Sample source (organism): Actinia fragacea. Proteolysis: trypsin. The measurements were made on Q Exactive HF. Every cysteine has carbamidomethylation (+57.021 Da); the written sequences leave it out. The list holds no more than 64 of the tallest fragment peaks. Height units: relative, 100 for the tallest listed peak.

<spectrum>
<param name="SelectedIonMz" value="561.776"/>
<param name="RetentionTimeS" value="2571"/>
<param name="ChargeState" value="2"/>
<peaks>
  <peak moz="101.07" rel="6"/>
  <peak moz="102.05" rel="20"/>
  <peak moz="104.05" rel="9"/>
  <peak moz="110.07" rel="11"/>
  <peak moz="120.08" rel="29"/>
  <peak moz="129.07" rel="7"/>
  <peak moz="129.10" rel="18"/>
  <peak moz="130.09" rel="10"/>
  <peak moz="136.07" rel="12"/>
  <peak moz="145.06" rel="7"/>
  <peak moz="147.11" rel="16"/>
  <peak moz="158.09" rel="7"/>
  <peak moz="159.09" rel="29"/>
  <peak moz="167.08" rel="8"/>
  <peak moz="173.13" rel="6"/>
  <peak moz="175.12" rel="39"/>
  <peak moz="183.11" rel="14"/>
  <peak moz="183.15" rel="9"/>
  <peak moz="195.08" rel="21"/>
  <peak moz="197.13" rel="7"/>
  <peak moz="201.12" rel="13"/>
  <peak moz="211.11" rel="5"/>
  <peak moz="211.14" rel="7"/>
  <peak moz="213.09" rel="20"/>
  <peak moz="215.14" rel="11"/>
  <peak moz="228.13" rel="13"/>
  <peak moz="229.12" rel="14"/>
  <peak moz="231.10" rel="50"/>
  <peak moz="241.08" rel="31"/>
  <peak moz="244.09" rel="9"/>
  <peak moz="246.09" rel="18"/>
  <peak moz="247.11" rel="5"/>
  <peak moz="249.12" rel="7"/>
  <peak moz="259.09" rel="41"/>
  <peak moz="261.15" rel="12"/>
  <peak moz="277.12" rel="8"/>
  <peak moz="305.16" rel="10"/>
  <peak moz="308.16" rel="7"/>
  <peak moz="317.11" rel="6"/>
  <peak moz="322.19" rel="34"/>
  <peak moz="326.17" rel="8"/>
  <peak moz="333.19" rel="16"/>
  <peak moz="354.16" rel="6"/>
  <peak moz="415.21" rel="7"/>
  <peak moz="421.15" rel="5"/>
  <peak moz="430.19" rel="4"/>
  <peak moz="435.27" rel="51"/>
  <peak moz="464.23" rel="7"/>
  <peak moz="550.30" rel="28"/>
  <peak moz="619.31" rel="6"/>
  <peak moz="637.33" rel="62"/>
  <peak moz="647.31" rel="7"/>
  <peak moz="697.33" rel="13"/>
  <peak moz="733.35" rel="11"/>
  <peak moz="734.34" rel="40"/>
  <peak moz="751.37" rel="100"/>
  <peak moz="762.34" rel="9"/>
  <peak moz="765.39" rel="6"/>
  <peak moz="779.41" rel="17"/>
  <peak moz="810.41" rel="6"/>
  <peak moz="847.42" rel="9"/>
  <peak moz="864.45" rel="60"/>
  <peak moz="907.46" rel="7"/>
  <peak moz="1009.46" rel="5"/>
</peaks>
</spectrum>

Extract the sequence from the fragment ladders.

The precursor has m/z 561.776 and charge 2+, which gives a neutral mass of 1121.537 Da.

Start at 19.018 (water plus a proton) and follow the y series from the C-terminus:
y1 175.12: +156.10 = R
y2 322.19: +147.07 = F
y3 435.27: +113.08 = L/I
y4 550.30: +115.03 = D
y5 637.33: +87.03 = S
y6 751.37: +114.04 = N
y7 864.45: +113.08 = L/I
Between the last y ion and the whole peptide (MH+): 258.09 = possibly E + E

From these steps alone: [gap 258.09]LNSDLFR. L is written for L/I.

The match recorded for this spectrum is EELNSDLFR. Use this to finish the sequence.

258.09 Da is EE, whose residues add up to 258.085.
The peptide's calculated mass is 1121.535 Da.

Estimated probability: 99%
Fragment assignments: 175.12 -> y1, 322.19 -> y2, 435.27 -> y3, 550.30 -> y4, 637.33 -> y5, 751.37 -> y6, 864.45 -> y7, 259.09 -> b2, 158.09 -> y1-NH3, 305.16 -> y2-NH3, 619.31 -> y5-H2O, 733.35 -> y6-H2O, 734.34 -> y6-NH3, 847.42 -> y7-NH3, 241.08 -> b2-H2O, 354.16 -> b3-H2O, 102.05 -> a1, 231.10 -> a2, 201.12 -> DL-CO internal, 228.13 -> LN internal, 229.12 -> DL internal, 317.11 -> NSD internal, 430.19 -> LNSD internal, 120.08 -> imm. F